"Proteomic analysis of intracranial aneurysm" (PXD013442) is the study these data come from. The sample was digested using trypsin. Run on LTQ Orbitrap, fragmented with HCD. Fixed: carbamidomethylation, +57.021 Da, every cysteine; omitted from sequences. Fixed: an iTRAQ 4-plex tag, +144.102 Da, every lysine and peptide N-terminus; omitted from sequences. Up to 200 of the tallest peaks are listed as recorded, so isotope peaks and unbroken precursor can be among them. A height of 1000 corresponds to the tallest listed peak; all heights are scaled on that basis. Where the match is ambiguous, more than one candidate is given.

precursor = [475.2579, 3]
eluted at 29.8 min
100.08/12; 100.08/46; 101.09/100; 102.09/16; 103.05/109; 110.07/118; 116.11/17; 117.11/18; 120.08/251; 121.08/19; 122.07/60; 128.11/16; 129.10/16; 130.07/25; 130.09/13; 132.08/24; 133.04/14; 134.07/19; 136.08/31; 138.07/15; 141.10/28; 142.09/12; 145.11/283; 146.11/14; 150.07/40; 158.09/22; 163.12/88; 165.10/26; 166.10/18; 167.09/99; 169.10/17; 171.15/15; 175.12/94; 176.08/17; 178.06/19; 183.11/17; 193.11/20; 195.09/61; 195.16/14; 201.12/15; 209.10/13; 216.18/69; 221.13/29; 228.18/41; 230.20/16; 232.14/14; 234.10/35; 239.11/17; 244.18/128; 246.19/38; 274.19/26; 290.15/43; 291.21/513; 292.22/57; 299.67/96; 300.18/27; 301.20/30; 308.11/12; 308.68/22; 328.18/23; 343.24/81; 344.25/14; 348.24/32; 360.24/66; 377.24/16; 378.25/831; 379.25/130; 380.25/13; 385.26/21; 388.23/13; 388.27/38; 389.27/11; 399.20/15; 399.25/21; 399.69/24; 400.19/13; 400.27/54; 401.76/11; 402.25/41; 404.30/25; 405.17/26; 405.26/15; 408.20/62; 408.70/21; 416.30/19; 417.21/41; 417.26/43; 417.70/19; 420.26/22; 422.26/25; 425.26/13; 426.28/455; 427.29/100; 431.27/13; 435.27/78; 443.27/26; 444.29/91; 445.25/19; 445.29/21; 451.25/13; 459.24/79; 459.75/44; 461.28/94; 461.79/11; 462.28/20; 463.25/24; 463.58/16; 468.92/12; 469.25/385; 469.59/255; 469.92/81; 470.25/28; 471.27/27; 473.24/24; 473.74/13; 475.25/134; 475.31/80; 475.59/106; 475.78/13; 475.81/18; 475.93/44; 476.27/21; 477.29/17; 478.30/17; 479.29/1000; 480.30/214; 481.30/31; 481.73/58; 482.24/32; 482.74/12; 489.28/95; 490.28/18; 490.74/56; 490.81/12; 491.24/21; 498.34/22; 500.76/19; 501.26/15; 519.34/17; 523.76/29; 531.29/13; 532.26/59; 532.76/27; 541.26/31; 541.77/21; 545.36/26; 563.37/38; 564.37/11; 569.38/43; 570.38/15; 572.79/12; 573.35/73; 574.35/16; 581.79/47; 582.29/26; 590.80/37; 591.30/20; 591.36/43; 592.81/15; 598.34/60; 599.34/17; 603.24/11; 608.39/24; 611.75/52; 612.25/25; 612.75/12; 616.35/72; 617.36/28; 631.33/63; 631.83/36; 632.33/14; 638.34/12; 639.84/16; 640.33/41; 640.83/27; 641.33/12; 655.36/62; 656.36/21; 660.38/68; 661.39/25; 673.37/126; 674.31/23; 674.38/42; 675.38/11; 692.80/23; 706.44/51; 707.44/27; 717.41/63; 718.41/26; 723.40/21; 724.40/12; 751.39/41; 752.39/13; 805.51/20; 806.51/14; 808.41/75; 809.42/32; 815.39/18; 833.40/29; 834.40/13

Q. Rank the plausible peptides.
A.
1. VVTFCGHTSK (very strong)

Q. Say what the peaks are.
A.
imm. H 110.07
reporter 116.11
reporter 117.11
imm. F 120.08
imm. F isotope 121.08
imm. C(cam) 133.04
cleaved tag 145.11
cleaved tag isotope 146.11
internal GH-CO 167.09
internal VT-H2O 183.11
internal GH 195.09
internal VT 201.12
a(1) 216.18
internal HT 239.11
b(1) 244.18
y(1)-NH3 274.19
y(1) 291.21
y(1) isotope 292.22
y(4)-H2O++ 299.67
y(4)-H2O++ isotope 300.18
internal FC 308.11
y(4)++ 308.68
y(5)-H2O++ 328.18
b(2) 343.24
b(2) isotope 344.25
y(2)-H2O 360.24
y(2) 378.25
y(2) isotope 379.25
y(2) 2nd isotope 380.25
y(6)-H2O++ 408.20
y(6)-H2O++ isotope 408.70
a(3) 416.30
y(6)++ 417.21
y(6)++ isotope 417.70
b(3)-H2O 426.28
b(3)-H2O isotope 427.29
b(3) 444.29
b(3) isotope 445.29
y(3)-H2O 461.28
y(3)-H2O isotope 462.28
parent-H2O+++ 469.25
parent-H2O+++ isotope 469.59
parent-H2O+++ 2nd isotope 469.92
parent-H2O+++ 3rd isotope 470.25
b(7)++ 473.24
b(7)++ isotope 473.74
parent+++ 475.25
parent+++ isotope 475.59
parent+++ 2nd isotope 475.93
y(3) 479.29
y(3) isotope 480.30
y(3) 2nd isotope 481.30
y(7)-H2O++ 481.73
y(7)-H2O++ isotope 482.24
y(7)-H2O++ 2nd isotope 482.74
y(7)++ 490.74
y(7)++ isotope 491.24
b(8)++ 523.76
y(8)-H2O++ 532.26
y(8)-H2O++ isotope 532.76
y(8)++ 541.26
y(8)++ isotope 541.77
a(4) 563.37
a(4) isotope 564.37
b(4)-H2O 573.35
b(4)-H2O isotope 574.35
y(9)-H2O++ 581.79
y(9)-H2O++ isotope 582.29
y(9)++ 590.80
y(9)++ isotope 591.30
b(4) 591.36
y(4)-H2O 598.34
y(4)-H2O isotope 599.34
y(4) 616.35
y(4) isotope 617.36
y(5)-H2O 655.36
y(5)-H2O isotope 656.36
y(5) 673.37
y(5) isotope 674.38
y(5) 2nd isotope 675.38
a(5) 723.40
a(5) isotope 724.40
b(5) 751.39
b(5) isotope 752.39
b(6) 808.41
b(6) isotope 809.42
y(6)-H2O 815.39
y(6) 833.40
y(6) isotope 834.40

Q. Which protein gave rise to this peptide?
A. Complement C1q subcomponent subunit C (C1QC, P02747), residues 189 to 198.

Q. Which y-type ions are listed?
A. y1, y2, y3, y4, y5, y6, y7, y8 and y9.